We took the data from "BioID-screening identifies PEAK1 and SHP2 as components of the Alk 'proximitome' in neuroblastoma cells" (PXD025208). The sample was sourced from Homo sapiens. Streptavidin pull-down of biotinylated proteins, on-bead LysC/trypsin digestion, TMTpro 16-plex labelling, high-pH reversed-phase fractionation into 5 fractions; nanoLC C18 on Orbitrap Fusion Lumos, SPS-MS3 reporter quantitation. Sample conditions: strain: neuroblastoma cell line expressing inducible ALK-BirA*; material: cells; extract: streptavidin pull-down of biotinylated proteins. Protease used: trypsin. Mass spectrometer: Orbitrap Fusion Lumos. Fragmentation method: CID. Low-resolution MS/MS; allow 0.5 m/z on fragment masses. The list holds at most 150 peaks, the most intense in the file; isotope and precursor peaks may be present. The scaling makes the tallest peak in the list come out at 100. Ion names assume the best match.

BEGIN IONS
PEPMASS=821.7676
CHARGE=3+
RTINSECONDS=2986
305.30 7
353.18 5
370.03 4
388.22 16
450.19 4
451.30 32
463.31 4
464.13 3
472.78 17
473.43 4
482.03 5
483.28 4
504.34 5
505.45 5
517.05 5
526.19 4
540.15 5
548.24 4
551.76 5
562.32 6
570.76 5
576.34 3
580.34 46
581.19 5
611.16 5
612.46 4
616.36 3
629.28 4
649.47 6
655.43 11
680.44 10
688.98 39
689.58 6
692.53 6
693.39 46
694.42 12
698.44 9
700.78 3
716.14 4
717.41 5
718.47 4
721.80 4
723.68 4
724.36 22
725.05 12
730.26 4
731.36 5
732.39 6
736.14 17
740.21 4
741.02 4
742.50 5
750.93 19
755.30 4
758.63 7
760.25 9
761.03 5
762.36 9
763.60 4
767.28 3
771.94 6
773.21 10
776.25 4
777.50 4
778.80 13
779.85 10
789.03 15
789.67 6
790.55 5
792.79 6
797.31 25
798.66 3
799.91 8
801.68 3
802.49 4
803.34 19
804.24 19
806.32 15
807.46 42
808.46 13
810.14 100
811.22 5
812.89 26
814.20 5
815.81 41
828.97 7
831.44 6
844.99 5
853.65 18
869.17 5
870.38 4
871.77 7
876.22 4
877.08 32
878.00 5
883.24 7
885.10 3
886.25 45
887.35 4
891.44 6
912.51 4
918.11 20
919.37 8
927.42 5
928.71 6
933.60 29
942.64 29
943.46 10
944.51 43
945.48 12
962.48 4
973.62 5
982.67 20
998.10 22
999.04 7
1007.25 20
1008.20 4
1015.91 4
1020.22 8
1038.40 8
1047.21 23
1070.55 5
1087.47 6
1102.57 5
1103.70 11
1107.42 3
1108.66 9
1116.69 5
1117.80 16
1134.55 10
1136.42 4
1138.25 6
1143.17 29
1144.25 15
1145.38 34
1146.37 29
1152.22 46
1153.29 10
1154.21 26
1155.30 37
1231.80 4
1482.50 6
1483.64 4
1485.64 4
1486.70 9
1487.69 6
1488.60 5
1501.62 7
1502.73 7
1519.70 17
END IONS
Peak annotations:
451.30  y1+
580.34  y2+
693.39  y3+
807.46  y4+
944.51  y5+
472.78  y5++
688.98  y6++
724.36  y7++
789.03  y8++
853.65  y9++
918.11  y10++
982.67  y11++
655.43  y11+++
1047.21  y12++
698.44  y12+++
1103.70  y13++
736.14  y13+++
778.80  y14+++
629.28  b5+
1087.47  b9+
1519.70  b10+
760.25  b10++
886.25  b12++
942.64  b13++
1007.25  b14++
562.32  y2-H2O+
353.18  b3-H2O+
877.08  b12-H2O++
933.60  b13-H2O++
998.10  b14-H2O++
815.81  p-H2O+++
581.19  y2+ M+1
694.42  y3+ M+1
808.46  y4+ M+1
945.48  y5+ M+1
ID: EQLEEEEEAK[+304.2071]HNLEK[+304.2071] [near certain, 99%]
Modified residues: a TMTpro tag on K10 and a TMTpro tag on K15 | Elemental formula: C93[13C]14H173N23[15N]4O38 | Bond coverage: 14 of 14 | From protein: Myosin-9 (MYH9, P35579) | Stretches of unproven order: none